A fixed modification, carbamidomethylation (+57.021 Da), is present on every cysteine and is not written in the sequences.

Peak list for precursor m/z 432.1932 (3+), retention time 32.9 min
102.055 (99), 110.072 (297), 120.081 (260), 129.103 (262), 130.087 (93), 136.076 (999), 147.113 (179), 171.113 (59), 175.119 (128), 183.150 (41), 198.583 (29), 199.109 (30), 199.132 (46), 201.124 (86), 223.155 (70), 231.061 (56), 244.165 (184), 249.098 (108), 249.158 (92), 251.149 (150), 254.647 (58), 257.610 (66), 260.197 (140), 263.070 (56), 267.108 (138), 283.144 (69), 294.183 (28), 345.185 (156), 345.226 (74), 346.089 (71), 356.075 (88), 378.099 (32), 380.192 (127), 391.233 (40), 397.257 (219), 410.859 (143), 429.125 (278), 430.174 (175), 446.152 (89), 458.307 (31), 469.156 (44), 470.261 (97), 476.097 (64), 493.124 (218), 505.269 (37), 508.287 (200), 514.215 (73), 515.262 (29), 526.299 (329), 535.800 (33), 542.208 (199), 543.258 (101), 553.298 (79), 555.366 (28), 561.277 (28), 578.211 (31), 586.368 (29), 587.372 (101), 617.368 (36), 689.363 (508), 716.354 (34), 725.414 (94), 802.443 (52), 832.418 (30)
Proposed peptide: M[+15.9949]DDDIYEHLK, probability 99%
Monoisotopic mass: 1293.5547 Da; Error: +2.4 ppm; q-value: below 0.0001; Protein match: Protein PBDC1 homolog (SMACR_08614, A0A8S8ZHK7); Observed mass: 1293.558 Da
What each peak is: E immonium 102.055; H immonium 110.072; y1-18 129.103; y1-17 130.087; Y immonium 136.076; y1 147.113; y3(2+) 199.132; internal HL-28 223.155; internal DD 231.061; internal EH-18 249.098; internal HL 251.149; y4-18(2+) 254.647; y2 260.197; b2 263.070; internal EH 267.108; y5(2+) 345.185; internal DDD 346.089; b3 378.099; internal EHL 380.192; y3 397.257; parent-64(3+) 410.859; b4-64 429.125; internal YEH 430.174; b4 493.124; y4-18 508.287; y4 526.299; b5-64 542.208; internal IYEH 543.258; y5 689.363; y6 802.443

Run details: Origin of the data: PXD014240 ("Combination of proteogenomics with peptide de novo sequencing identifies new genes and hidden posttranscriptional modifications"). The sample originates from Sordaria macrospora. Sample details: strain: R19027 (wild type); genotype: wild type; genome: PRJNA391581; material: mycelium; time: 7 days; medium: BMM liquid medium; method: trypsin digestion, pH 8. The proteins had been digested by trypsin.